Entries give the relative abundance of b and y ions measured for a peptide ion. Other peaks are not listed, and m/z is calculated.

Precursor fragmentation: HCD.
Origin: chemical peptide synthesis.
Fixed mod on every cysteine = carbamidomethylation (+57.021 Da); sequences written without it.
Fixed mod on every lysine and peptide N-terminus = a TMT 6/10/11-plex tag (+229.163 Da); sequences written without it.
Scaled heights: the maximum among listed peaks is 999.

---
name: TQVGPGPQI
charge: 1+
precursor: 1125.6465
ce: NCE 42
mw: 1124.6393
mz_values: [459.276, 331.218, 615.366, 558.345, 357.213, 511.287, 260.160, 414.235, 769.441, 568.309, 712.419]
intensity_values: [999, 659, 210, 180, 140, 50, 40, 40, 40, 20, 20]
assignment: ["b2", "b1", "b4", "b3", "y3", "y5", "y2", "y4", "b6", "y6", "b5"]

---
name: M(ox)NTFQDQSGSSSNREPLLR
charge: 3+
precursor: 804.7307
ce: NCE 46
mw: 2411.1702
mz_values: [175.119, 498.340, 715.871, 627.382, 288.203, 592.296, 491.249, 377.206, 608.326, 739.365, 401.287, 492.783, 651.842, 910.948, 449.267, 536.299, 773.384, 1018.493, 579.815]
intensity_values: [999, 679, 140, 130, 110, 80, 60, 40, 40, 40, 30, 30, 30, 30, 20, 20, 20, 20, 10]
assignment: ["y1", "y4", "y13++", "y5", "y2", "b3", "b2", "b1", "y11++", "b4", "y3", "y8++", "y12++", "y16++", "y7++", "y9++", "y14++", "y18++", "y10++"]

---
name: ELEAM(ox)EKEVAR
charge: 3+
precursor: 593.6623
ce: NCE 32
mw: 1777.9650
mz_values: [175.119, 601.339, 717.881, 802.934, 345.224, 416.266, 589.824, 767.415, 672.377, 359.213, 653.360, 710.887, 472.297, 480.787, 246.156, 654.345, 948.455]
intensity_values: [999, 726, 726, 726, 545, 545, 545, 454, 363, 272, 272, 272, 182, 182, 91, 91, 91]
assignment: ["y1", "b3", "b8++", "b10++", "y3", "y5++", "y8++", "b9++", "b4", "b1", "b7++", "y10++", "b2", "y6++", "y2", "y9++", "b6"]

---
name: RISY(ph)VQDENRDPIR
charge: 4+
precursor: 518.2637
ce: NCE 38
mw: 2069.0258
mz_values: [385.256, 562.600, 586.289, 175.119, 385.717, 450.238, 528.776, 650.810, 415.212, 464.746, 594.951, 524.257, 571.781, 193.639, 507.752, 621.315, 500.283, 293.697, 562.261, 632.645, 786.346, 193.132, 250.181, 707.832, 742.830, 288.203, 843.396, 928.485, 499.355]
intensity_values: [999, 879, 659, 370, 360, 360, 190, 150, 130, 130, 130, 120, 120, 100, 90, 90, 70, 60, 50, 50, 40, 30, 30, 30, 30, 20, 20, 20, 10]
assignment: ["y3", "b11+++", "b7++", "y1", "y6++", "y7++", "b6++", "b8++", "b4++", "b5++", "b12+++", "b10+++", "y9++", "b1++", "y8++", "y10++", "y4", "b3++", "y13+++", "b13+++", "y12++", "y3++", "b2++", "b9++", "y11++", "y2", "b11++", "b5", "b2"]